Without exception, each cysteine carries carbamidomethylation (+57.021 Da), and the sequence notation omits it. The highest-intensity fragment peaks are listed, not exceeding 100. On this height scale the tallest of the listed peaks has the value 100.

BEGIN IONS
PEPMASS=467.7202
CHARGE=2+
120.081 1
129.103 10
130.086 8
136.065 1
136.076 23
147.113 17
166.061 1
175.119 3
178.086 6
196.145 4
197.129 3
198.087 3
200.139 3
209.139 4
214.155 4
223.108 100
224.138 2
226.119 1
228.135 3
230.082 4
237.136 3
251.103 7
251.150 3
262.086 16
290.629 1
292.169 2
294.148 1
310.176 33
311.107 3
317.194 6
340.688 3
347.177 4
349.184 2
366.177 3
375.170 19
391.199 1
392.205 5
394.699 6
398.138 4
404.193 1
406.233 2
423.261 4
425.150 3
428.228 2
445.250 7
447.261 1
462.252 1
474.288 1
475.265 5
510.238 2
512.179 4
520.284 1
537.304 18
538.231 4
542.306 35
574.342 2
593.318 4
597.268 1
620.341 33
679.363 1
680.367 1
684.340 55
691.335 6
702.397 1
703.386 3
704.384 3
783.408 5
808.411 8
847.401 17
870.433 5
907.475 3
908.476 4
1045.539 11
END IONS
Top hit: SYM[Oxidation]NIYK
Estimated confidence: 99%
Modifications: oxidation on M3 | Calculated mass: 933.4266 Da | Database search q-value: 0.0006 | Precursor neutral mass: 933.426 Da | Stretches of unproven order: none
Fragment ions: 147.113: y1, 310.176: y2, 423.261: y3, 537.304: y4, 684.340: y5, 847.401: y6, 251.103: b2, 398.138: b3, 512.179: b4, 129.103: y1-H2O, 130.086: y1-NH3, 406.233: y3-NH3, 620.341: y5-CH4SO, 783.408: y6-CH4SO, 223.108: a2, 200.139: internal NI-CO, 228.135: internal NI, 262.086: internal M[Oxidation]N, 311.107: internal YM[Oxidation], 375.170: internal M[Oxidation]NI, 391.199: internal NIY, 425.150: internal YM[Oxidation]N, 538.231: internal YM[Oxidation]NI, 136.076: imm. Y

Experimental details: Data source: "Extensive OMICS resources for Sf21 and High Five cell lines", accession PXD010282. Species listed for the study: Spodoptera frugiperda and Trichoplusia ni. Sample details: strain: High Five; material: cells; extract: tryptic peptides, high pH reversed-phase prefractionated; method: MaxQuant Andromeda peak list, HCD FTMS. The proteins were cleaved with trypsin. Multiply charged fragments may be listed at their singly charged m/z, since the data were charge-deconvoluted.